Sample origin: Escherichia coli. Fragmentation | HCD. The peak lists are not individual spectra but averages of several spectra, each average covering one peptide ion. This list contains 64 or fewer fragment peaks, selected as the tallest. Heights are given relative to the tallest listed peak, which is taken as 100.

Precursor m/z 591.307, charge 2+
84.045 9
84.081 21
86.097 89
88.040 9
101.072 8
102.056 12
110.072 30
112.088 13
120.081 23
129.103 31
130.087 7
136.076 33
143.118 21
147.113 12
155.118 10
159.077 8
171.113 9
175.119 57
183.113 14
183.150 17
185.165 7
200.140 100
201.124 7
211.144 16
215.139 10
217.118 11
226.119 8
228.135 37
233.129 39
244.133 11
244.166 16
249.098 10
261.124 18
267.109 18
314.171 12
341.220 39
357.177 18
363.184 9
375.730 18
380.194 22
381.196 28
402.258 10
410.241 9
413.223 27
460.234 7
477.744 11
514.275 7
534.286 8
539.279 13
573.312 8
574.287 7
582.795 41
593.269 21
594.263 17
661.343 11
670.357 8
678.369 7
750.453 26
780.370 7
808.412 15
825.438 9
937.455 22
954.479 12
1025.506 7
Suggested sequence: NIEFFEARR (0.99)
Modifications: none; Elemental formula: C53H80N16O15; Share of listed intensity explained: 45%; Bond coverage: 6 of 8; Protein: Large ribosomal subunit protein bL9 (rplI, P0A7R1); Stretches of unproven order: F5-E6, A7-R8
Explained peaks: 84.045 is immonium E-H2O, 86.097 is immonium L/I, 102.056 is immonium E, 112.088 is immonium R-NH3, 120.081 is immonium F, 175.119 is y1, 200.140 is a2, 228.135 is b2, 357.177 is b3, 402.258 is y3, 413.223 is y6++, 477.744 is y7++, 514.275 is y4-NH3, 534.286 is y8++, 582.795 is parent-NH3++, 661.343 is y5-NH3, 678.369 is y5, 808.412 is y6-NH3, 825.438 is y6, 937.455 is y7-NH3, 954.479 is y7